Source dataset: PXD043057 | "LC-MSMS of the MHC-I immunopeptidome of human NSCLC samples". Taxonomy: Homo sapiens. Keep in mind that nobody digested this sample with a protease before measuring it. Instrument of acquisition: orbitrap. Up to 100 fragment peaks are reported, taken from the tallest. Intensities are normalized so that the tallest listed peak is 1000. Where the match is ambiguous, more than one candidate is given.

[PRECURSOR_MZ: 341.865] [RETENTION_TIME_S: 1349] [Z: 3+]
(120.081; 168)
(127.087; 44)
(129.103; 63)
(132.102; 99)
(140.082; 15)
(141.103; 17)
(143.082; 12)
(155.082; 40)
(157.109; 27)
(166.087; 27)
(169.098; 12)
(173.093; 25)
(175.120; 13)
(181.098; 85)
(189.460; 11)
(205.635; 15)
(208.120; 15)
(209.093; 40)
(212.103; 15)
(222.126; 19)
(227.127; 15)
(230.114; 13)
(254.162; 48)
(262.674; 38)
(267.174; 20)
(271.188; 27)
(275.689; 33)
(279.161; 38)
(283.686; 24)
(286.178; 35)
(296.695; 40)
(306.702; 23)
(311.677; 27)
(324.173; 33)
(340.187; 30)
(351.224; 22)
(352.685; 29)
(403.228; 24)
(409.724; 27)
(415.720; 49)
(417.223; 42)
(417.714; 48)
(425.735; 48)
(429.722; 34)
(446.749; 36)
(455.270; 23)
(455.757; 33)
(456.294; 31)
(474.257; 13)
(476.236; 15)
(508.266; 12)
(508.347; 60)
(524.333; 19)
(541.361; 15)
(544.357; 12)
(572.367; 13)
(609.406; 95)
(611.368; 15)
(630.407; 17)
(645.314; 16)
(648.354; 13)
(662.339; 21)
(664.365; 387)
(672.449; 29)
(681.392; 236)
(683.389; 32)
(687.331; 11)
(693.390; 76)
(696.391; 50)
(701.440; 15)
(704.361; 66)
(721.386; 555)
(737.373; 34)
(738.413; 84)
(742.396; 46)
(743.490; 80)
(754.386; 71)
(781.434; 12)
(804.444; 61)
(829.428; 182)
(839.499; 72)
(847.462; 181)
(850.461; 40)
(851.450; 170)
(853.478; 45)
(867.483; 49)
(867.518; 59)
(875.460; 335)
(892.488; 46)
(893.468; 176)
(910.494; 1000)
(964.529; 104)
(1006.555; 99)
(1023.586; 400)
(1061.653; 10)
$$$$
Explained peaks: 132.102 = y1; 205.635 = b3++; 212.103 = internal GPG; 254.162 = b2; 283.686 = b4++; 286.178 = y3; 409.724 = b7-NH3++; 425.735 = y8-NH3++; 446.749 = b8++; 664.365 = b5-NH3; 681.392 = b5; 721.386 = b6-NH3; 738.413 = b6; 850.461 = y8-NH3; 867.483 = y8; 875.460 = b8-NH3; 892.488 = b8; 1023.586 = prec
Candidates, best first: {"RPRRDGPGL": "99%"}
Modifications: none
Share of listed intensity explained: 36%
Bond coverage: 7 of 8
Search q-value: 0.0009
Protein: NAD-dependent protein deacetylase sirtuin-1 (SIRT1, Q96EB6)
Species: Homo sapiens
Order not fixed by the main ion series: P7-G8